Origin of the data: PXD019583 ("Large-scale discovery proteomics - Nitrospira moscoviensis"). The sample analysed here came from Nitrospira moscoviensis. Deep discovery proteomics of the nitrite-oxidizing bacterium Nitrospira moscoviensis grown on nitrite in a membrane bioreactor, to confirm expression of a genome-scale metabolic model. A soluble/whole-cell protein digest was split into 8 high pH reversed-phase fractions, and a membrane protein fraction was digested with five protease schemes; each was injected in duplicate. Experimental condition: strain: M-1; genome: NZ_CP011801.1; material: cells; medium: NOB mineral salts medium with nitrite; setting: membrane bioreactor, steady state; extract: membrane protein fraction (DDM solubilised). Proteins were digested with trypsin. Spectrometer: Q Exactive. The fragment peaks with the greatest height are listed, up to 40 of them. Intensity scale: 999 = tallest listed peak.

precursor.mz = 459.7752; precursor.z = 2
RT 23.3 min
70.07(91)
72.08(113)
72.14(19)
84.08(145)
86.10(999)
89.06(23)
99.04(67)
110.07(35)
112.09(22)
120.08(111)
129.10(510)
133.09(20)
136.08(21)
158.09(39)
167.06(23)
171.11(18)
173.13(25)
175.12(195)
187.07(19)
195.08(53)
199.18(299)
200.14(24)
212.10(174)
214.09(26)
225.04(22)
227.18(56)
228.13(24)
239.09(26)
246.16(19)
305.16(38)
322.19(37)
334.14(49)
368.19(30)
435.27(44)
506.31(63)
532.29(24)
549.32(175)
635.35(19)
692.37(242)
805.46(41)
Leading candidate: LLGEFIAR, firm
Molecular formula: C43H71N11O11; Theoretical neutral mass: 917.5335 Da; Bond coverage: 6 of 7; Organism: Nitrospira moscoviensis; Observed mass: 917.536 Da; Residues the ladder does not order: F5-I6
Assignments: {"y1": 175.12, "y2": 246.16, "y4": 506.31, "y5": 635.35, "y6": 692.37, "y7": 805.46, "b2": 227.18, "y1-NH3": 158.09, "a2": 199.18, "internal-LG": 171.11, "internal-GE": 187.07, "internal-GEF": 334.14, "imm. L/I": 86.10, "imm. R-NH3": 112.09, "imm. F": 120.08}